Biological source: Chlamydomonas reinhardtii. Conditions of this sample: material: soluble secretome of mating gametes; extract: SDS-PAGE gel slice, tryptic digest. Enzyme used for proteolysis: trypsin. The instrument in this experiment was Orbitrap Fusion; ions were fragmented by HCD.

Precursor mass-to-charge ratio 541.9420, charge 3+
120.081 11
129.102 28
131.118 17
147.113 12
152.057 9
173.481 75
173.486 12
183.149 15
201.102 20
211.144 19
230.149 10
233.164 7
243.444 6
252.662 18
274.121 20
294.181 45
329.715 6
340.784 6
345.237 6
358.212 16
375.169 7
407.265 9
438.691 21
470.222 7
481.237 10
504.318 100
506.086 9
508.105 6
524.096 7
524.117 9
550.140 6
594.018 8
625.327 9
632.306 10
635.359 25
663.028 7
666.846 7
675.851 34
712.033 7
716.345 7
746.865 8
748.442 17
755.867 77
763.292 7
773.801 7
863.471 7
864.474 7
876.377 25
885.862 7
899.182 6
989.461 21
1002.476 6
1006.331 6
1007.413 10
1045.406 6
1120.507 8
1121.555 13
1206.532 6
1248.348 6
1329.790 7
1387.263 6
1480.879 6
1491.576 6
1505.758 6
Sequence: LC[+57.0215]TKEEDLMPLFK
Estimated probability: 0.99
Mods: carbamidomethylation on C2; Formula: C72H118N16O22S2; Theoretical neutral mass: 1622.8048 Da; Mass error: -0.4 ppm; Share of listed intensity explained: 63%; Bond coverage: 12 of 12; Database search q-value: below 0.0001; Protein: Biotin carboxylase (CHLRE_08g359350v5, A0A2K3DGE7); Protein's organism: Chlamydomonas reinhardtii; Order not shown by the fragments: none
What each peak is: 120.081: imm(F), 129.102: y(1)-H2O, 147.113: y(1), 183.149: internal PL-CO, 211.144: internal PL, 230.149: internal TK, 252.662: y(4)++, 274.121: b(2), 294.181: y(2), 358.212: internal PLF, 375.169: b(3), 407.265: y(3), 438.691: b(7)++, 504.318: y(4), 625.327: y(10)++, 632.306: b(5), 635.359: y(5), 666.846: y(11)-H2O++, 675.851: y(11)++, 746.865: y(12)-H2O++, 748.442: y(6), 755.867: y(12)++, 863.471: y(7), 864.474: y(7) isotope, 876.377: b(7), 989.461: b(8), 1120.507: b(9), 1121.555: y(9)